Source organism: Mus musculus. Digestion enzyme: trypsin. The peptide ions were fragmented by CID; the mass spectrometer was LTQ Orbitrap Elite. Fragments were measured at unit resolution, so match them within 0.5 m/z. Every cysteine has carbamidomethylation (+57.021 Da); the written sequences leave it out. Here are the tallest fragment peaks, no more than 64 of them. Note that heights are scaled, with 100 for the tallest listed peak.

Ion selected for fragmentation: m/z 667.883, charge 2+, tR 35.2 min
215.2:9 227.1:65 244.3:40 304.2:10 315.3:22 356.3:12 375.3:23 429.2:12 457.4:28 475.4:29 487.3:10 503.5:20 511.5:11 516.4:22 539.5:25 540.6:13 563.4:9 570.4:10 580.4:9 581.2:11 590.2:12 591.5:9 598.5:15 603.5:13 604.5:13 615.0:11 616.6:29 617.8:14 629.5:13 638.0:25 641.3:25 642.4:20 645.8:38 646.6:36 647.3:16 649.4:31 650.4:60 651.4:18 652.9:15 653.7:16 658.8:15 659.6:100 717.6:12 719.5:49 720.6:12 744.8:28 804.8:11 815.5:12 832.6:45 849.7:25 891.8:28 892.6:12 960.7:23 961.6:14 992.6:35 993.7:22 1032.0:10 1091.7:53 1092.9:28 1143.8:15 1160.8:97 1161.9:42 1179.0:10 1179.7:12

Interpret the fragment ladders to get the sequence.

Converting the precursor at m/z 667.883 (2+) to neutral mass gives 1333.751 Da.

From the C-terminus, the y series, with water plus one proton (19.018) as its origin:
y2 304.2: +285.2 = a gap that fits E + R, or V + W (order open)
y3 375.3: +71.1 = A
y4 503.5: +128.2 = K/Q
y5 616.6: +113.1 = L/I
y ion 992.6: +376.0 = residues not identified by this step
y ion 1091.7: +99.1 = V
Subtract the last y ion from the whole peptide (MH+): 243.1 = a gap that fits D + K/Q, or E + N, or G + W, or R + S (order open)

From a start of one proton (1.007), the b ions read from the N-terminal end:
b2 244.3: +243.3 = a gap that fits D + K/Q, or E + N, or G + W, or R + S (order open)
b ion 591.5: +347.2 = residues not identified by this step
b ion 719.5: +128.0 = K/Q
b ion 832.6: +113.1 = L/I
b ion 960.7: +128.1 = K/Q
b ion 1160.8: +200.1 = a gap that fits A + E, or L/I + S, or T + V (order open)
Final b -> MH+ less water: 155.9 = R

Between the cleavages of b 591.5 and y 992.6, by the precursor mass: 248.3 = a gap that fits F + T, or M(+15.99) + T (order open)
Between the cleavages of b 1160.8 and y 304.2, by the precursor mass: 129.2 = E

Result: [243.3]V[248.3](K/Q)L(K/Q)AER, incomplete where a mass is shown. Each L may be isoleucine.

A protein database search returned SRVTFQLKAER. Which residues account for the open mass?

243.3 = SR (calculated 243.133)
248.3 = TF (calculated 248.116)
Its calculated mass is 1333.747 Da, and the precursor gives 1333.751.

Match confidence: high
Annotation: b2 (244.3); y2 (304.2); a3 (315.3); y3 (375.3); y4 (503.5); b5 (591.5); y5 (616.6); y5 13C (617.8); b6 (719.5); b6 13C (720.6); b7-NH3 (815.5); b7 (832.6); b8 (960.7); b8 13C (961.6); y8 (992.6); y8 13C (993.7); y9 (1091.7); y9 13C (1092.9); b10-NH3 (1143.8); b10 (1160.8); b10 13C (1161.9)